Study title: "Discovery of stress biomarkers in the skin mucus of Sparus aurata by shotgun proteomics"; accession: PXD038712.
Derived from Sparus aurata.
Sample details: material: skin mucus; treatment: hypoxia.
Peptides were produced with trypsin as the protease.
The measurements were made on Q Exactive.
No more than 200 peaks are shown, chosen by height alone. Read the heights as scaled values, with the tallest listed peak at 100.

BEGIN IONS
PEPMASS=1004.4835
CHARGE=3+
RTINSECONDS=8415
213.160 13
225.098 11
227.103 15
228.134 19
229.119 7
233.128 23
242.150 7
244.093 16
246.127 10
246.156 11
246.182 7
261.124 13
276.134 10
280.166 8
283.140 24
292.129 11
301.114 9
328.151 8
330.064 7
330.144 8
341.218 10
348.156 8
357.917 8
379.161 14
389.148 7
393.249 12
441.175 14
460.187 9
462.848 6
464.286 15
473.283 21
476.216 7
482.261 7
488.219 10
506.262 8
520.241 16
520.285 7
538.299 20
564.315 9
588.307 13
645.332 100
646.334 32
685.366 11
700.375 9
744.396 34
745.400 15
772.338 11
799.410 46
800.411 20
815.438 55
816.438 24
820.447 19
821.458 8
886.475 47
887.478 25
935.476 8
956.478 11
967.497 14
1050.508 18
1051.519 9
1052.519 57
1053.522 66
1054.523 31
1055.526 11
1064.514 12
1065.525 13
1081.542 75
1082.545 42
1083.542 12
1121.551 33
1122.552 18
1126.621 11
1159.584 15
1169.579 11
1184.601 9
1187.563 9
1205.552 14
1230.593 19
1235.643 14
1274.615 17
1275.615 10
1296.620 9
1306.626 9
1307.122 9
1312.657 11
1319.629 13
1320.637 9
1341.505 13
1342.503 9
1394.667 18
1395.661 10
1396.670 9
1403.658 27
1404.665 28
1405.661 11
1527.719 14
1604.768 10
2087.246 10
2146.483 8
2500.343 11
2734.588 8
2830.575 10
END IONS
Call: HTSLVFNPANPETSIEDC[+57.0215]LAAVGDQVAR - 90%
Mods: carbamidomethylation on C18
Elemental formula: C128H203N37O45S
Mass error: -5.6 ppm
Matched intensity: 49%
Protein: BCL2 like 13 (bcl2l13, A0A671UDI9)
Organism: Sparus aurata
Measured neutral mass: 3010.429 Da
Residues whose order the peaks leave open: H1-V5, P8-A9, P11-I15, C18-L19, Q25-V26, A27-R28
Annotated peaks: y6 = 645.332, b10 = 1081.542, y8 = 815.438, y9 = 886.475, b7 = 799.410, b10 13C = 1082.545, y7 = 744.396, y6 13C = 646.334, y13 13C = 1404.665, y13 = 1403.658, y9 13C = 887.478, y8 13C = 816.438, int NPA = 283.140, y4 = 473.283, b7 13C = 800.411, b5 = 538.299, int AVG = 228.134, y12 = 1274.615, y7 13C = 745.400, y11 = 1159.584, b9 = 967.497, y5 = 588.307, b10-NH3 13C = 1065.525, b10 13C2 = 1083.542, b10-NH3 = 1064.514, y2 = 246.156, y13 13C2 = 1405.661, b6 = 685.366, y12 13C = 1275.615, int GDQ = 301.114, int DC[+57.0215]LA = 460.187, int PET = 328.151, int DC[+57.0215]L = 389.148, b5-H2O = 520.285, int AAV = 242.150